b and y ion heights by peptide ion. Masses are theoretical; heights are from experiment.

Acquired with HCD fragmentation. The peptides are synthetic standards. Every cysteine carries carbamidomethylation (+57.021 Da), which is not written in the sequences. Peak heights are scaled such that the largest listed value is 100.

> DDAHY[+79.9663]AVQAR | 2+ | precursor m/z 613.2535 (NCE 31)
(175.1190, 15) <y1>
(231.0612, 12) <b2>
(246.1561, 12) <y2>
(374.2146, 14) <y3>
(439.1572, 23) <b4>
(462.7080, 97) <y7++>
(473.2831, 14) <y4>
(498.2266, 100) <y8++>
(544.3202, 41) <y5>
(555.7401, 29) <y9++>
(682.1868, 14) <b5>
(753.2239, 13) <b6>
(787.3499, 79) <y6>
(852.2924, 13) <b7>
(924.4088, 13) <y7>
(980.3510, 7) <b8>

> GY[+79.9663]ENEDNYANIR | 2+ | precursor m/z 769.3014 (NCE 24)
(175.1190, 43) <y1>
(288.2030, 34) <y2>
(301.0584, 73) <b2>
(402.2459, 68) <y3>
(430.1010, 70) <b3>
(473.2831, 100) <y4>
(544.1439, 26) <b4>
(619.2758, 15) <y10++>
(636.3464, 53) <y5>
(673.1865, 40) <b5>
(750.3893, 51) <y6>
(788.2134, 11) <b6>
(865.4163, 91) <y7>
(902.2564, 9) <b7>
(994.4589, 41) <y8>
(1065.3197, 17) <b8>
(1108.5018, 62) <y9>
(1136.3568, 9) <b9>
(1237.5443, 31) <y10>
(1250.3998, 5) <b10>
(1363.4838, 10) <b11>

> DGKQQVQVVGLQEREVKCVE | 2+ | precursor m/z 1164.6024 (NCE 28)
(429.2092, 17) <b4>
(535.2545, 33) <y4>
(656.3362, 33) <b6>
(883.4632, 33) <b8>
(961.5264, 67) <b17++>
(982.5316, 33) <b9>
(1014.5308, 17) <y17++>
(1041.5416, 17) <b18++>
(1091.0759, 83) <b19++>
(1107.0890, 100) <y19++>
(1346.6732, 33) <y11>

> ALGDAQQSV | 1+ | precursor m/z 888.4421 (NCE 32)
(118.0863, 12) <y1>
(185.1284, 49) <b2>
(205.1183, 38) <y2>
(242.1499, 12) <b3>
(333.1768, 32) <y3>
(357.1768, 100) <b4>
(428.2140, 71) <b5>
(461.2354, 16) <y4>
(556.2725, 79) <b6>
(684.3311, 46) <b7>
(771.3632, 16) <b8>

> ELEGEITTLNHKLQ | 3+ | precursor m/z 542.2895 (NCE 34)
(147.0764, 78) <y1>
(243.1339, 49) <b2>
(260.1605, 32) <y2>
(263.1608, 3) <y4++>
(320.1823, 8) <y5++>
(376.7243, 19) <y6++>
(388.2554, 41) <y3>
(427.2481, 41) <y7++>
(429.1980, 5) <b4>
(477.7720, 100) <y8++>
(525.3143, 38) <y4>
(534.3140, 46) <y9++>
(598.8353, 11) <y10++>
(627.3461, 49) <y11++>
(639.3573, 35) <y5>
(683.3541, 14) <b12++>
(691.8674, 19) <y12++>
(752.4413, 22) <y6>
(853.4890, 30) <y7>
(954.5367, 41) <y8>
(1067.6207, 8) <y9>

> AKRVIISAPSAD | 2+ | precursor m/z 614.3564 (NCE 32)
(134.0448, 4) <y1>
(205.0819, 10) <y2>
(292.1139, 7) <y3>
(356.2405, 3) <b3>
(389.1667, 79) <y4>
(420.2767, 11) <b8++>
(455.3089, 3) <b4>
(460.2038, 8) <y5>
(468.8031, 13) <b9++>
(512.3191, 13) <b10++>
(547.2358, 2) <y6>
(547.8376, 7) <b11++>
(568.3929, 10) <b5>
(681.4770, 19) <b6>
(768.5090, 14) <b7>
(839.5461, 100) <b8>
(1023.6309, 6) <b10>
(1028.5735, 1) <y10>

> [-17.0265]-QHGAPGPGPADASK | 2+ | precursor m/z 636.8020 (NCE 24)
(147.1128, 2) <y1>
(234.1448, 3) <y2>
(249.0982, 13) <b2>
(305.1819, 7) <y3>
(306.1197, 15) <b3>
(377.1568, 100) <b4>
(420.2089, 2) <y4>
(448.7273, 5) <y10++>
(474.2096, 2) <b5>
(531.2310, 8) <b6>
(588.2988, 2) <y6>
(645.3203, 1) <y7>
(685.3052, 2) <b8>
(742.3730, 8) <y8>
(799.3945, 5) <y9>
(896.4472, 69) <y10>
(967.4843, 2) <y11>
(968.4221, 3) <b11>
(1024.5059, 6) <y12>
(1039.4592, 2) <b12>
(1126.4912, 1) <b13>

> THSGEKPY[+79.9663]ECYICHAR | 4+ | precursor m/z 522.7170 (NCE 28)
(175.1190, 8) <y1>
(192.1111, 4) <y3++>
(239.1139, 57) <b2>
(246.1561, 15) <y2>
(272.1265, 16) <y4++>
(326.1459, 4) <b3>
(328.6685, 8) <y5++>
(383.2150, 35) <y3>
(410.2001, 4) <y6++>
(483.5211, 28) <y10+++>
(490.2155, 7) <y7++>
(512.2100, 11) <b5>
(526.2194, 14) <y11+++>
(543.2456, 100) <y4>
(554.7368, 3) <y8++>
(555.2186, 8) <b9++>
(588.2407, 10) <y13+++>
(617.2514, 77) <y14+++>
(635.2339, 30) <b10++>
(640.3049, 8) <b6>
(656.3297, 22) <y5>
(662.9377, 3) <y15+++>
(716.7656, 17) <b11++>
(724.7780, 32) <y10++>
(788.8254, 3) <y11++>
(819.3930, 10) <y6>

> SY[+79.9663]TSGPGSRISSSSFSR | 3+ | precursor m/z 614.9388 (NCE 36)
(175.1190, 8) <y1>
(262.1510, 1) <y2>
(331.0690, 42) <b2>
(409.2194, 1) <y3>
(432.1166, 11) <b3>
(496.2514, 1) <y4>
(513.7700, 1) <y9++>
(557.2860, 3) <y10++>
(583.2834, 3) <y5>
(585.7968, 5) <y11++>
(634.3231, 37) <y12++>
(662.8339, 52) <y13++>
(670.3155, 4) <y6>
(706.3499, 69) <y14++>
(756.8737, 100) <y15++>
(870.4316, 6) <y8>
(878.3885, 6) <y16++>